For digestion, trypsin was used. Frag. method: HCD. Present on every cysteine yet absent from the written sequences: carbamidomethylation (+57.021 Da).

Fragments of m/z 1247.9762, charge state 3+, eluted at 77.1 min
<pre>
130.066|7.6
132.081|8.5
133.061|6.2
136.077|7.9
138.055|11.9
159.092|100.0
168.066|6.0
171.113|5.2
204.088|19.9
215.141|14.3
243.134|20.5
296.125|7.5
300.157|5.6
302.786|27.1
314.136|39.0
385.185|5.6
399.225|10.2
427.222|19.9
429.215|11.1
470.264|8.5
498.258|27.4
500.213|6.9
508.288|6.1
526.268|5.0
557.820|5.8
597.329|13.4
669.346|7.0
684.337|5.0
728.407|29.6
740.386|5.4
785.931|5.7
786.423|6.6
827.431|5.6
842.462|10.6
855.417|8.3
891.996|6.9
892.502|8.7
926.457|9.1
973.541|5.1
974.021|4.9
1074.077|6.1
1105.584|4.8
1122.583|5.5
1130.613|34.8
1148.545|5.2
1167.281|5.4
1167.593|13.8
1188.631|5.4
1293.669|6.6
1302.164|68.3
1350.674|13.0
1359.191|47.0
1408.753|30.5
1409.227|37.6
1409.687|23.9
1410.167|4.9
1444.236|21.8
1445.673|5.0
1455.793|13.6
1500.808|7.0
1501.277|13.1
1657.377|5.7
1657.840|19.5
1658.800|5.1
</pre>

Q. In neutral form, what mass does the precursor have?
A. 3740.907 Da, where the mass equals 3 times (m/z − 1.00728).

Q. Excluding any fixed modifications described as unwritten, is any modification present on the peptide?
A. Nope.

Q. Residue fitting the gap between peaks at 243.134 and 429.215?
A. The spacing of 186.081 matches tryptophan (W), whose residue mass is 186.079.

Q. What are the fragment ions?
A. 136.077 [immonium Y] | 159.092 [immonium W] | 171.113 [int(AV)] | 215.141 [a2] | 243.134 [b2] | 296.125 [int(PTD-18)] | 300.157 [int(DLA)] | 314.136 [int(PTD)] | 385.185 [int(WPT)] | 399.225 [int(DLAV)] | 427.222 [int(PTDL)] | 429.215 [b3] | 498.258 [int(PTDLA)] | 500.213 [int(WPTD)] | 508.288 [y8(2+)] | 526.268 [b4] | 557.820 [y9(2+)] | 597.329 [int(PTDLAV)] | 728.407 [y12(2+)] | 785.931 [y13(2+)] | 827.431 [a7] | 842.462 [y14(2+)] | 855.417 [b7] | 891.996 [y15(2+)] | 892.502 [y15(2+)+i] | 926.457 [b8] | 973.541 [y16(2+)] | 1130.613 [y19(2+)] | 1293.669 [y22-17(2+)] | 1302.164 [y22(2+)] | 1350.674 [y23-17(2+)] | 1359.191 [y23(2+)] | 1444.236 [y25(2+)] | 1455.793 [y12] | 1500.808 [y26(2+)] | 1657.377 [y29(2+)]

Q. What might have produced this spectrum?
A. LEWPTDLAVNPMDNSLYVLDNNIVLQISENRR
Certainty: 99%